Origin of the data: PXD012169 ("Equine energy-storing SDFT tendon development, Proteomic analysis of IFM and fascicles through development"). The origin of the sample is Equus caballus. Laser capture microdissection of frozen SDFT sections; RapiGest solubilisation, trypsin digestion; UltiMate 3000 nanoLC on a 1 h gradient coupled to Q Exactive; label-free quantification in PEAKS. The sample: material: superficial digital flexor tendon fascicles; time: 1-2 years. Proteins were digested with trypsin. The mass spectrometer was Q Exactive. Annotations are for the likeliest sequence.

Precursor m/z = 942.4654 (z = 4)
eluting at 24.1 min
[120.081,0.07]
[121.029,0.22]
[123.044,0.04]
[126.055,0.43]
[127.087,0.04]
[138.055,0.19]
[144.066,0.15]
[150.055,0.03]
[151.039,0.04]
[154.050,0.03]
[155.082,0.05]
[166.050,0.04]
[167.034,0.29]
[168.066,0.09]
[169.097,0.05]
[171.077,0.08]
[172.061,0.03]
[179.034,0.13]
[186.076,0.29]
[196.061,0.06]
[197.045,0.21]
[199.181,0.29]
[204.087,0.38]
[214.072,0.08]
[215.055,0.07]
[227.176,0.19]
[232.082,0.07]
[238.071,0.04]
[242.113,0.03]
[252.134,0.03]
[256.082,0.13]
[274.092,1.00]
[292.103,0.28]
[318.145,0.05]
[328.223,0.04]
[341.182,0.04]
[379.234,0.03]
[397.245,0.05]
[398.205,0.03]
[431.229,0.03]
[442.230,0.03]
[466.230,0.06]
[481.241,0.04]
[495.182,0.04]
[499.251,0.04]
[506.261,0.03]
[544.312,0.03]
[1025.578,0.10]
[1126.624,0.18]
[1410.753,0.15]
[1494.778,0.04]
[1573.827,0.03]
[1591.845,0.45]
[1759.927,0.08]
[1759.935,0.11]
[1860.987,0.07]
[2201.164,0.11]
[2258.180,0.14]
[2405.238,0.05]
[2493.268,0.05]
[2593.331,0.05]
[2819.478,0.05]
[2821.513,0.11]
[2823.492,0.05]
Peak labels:
- 1025.578: y9
- 1126.624: y10
- 1591.845: y15
- 1759.935: y17
- 1860.987: y18
- 2201.164: y22
- 2258.180: y23
- 2405.238: y24
- 2593.331: y26
- 227.176: b2
- 328.223: b3
- 1573.827: y15-H2O
- 397.245: b4-H2O
- 544.312: b5-H2O
- 199.181: a2
- 138.055: oxonium HexNAc fragment
- 144.066: oxonium HexNAc fragment
- 168.066: oxonium HexNAc-2H2O
- 186.076: oxonium HexNAc-H2O
- 204.087: oxonium HexNAc
- 274.092: oxonium NeuAc-H2O
- 292.103: oxonium NeuAc
- 2819.478: Y0
- 127.087: internal GP-CO
- 155.082: internal GP
- 169.097: internal PA
- 242.113: internal GPS
- 252.134: internal PPG
- 341.182: internal PSGV
- 442.230: internal PSGVT
- 466.230: internal PPGVD
- 120.081: immonium F
Ranking:
- IITSFGPSGVTPAPPGVDTPSPSRPEKK, carrying O-linked sugar of composition HexNAc1Hex1NeuAc2 (+947.323 Da) at an undetermined site (fairly confident, 90%)